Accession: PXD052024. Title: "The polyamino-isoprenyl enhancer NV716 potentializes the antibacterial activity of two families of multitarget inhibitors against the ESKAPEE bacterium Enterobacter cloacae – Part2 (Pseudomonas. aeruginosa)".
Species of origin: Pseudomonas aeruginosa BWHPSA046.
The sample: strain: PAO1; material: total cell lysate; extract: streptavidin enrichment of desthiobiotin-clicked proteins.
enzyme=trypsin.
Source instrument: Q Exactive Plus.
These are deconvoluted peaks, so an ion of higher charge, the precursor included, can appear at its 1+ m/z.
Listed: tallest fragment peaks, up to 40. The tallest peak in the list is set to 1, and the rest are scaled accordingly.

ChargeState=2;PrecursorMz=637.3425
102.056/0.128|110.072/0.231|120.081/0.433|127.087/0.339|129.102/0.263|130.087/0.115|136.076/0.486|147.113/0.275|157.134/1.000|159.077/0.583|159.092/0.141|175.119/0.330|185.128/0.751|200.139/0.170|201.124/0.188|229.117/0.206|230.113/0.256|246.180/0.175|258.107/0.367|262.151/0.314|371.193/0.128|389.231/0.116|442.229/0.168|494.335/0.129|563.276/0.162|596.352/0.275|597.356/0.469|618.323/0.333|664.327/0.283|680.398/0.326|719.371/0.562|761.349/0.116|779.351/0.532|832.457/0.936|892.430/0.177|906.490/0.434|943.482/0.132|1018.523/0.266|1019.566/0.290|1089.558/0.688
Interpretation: ALAE[Carbamidomethyl]LTGWEVK, fairly confident
Modifications: carbamidomethylation on E4
Formula: C58H92N14O18
Precursor mass error: -0.7 ppm
Backbone bonds with an ion: 7 of 10
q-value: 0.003
From protein: Succinate--CoA ligase [ADP-forming] subunit alpha (sucD, Q51567)
Protein positions: 283-293
Ions assigned:
102.056/0.128 imm. E|110.072/0.231 none|120.081/0.433 none|127.087/0.339 none|129.102/0.263 y1-H2O|130.087/0.115 y1-NH3|136.076/0.486 none|147.113/0.275 y1|157.134/1.000 a2|159.077/0.583 TG internal|159.092/0.141 imm. W|175.119/0.330 none|185.128/0.751 b2|200.139/0.170 none|201.124/0.188 EV-CO internal|229.117/0.206 EV internal|230.113/0.256 AE[Carbamidomethyl]-CO internal|246.180/0.175 y2|258.107/0.367 AE[Carbamidomethyl] internal|262.151/0.314 none|371.193/0.128 LAE[Carbamidomethyl] internal|389.231/0.116 none|442.229/0.168 b4|494.335/0.129 none|563.276/0.162 none|596.352/0.275 none|597.356/0.469 none|618.323/0.333 y5|664.327/0.283 none|680.398/0.326 none|719.371/0.562 y6|761.349/0.116 none|779.351/0.532 none|832.457/0.936 y7|892.430/0.177 none|906.490/0.434 none|943.482/0.132 none|1018.523/0.266 y8|1019.566/0.290 none|1089.558/0.688 y9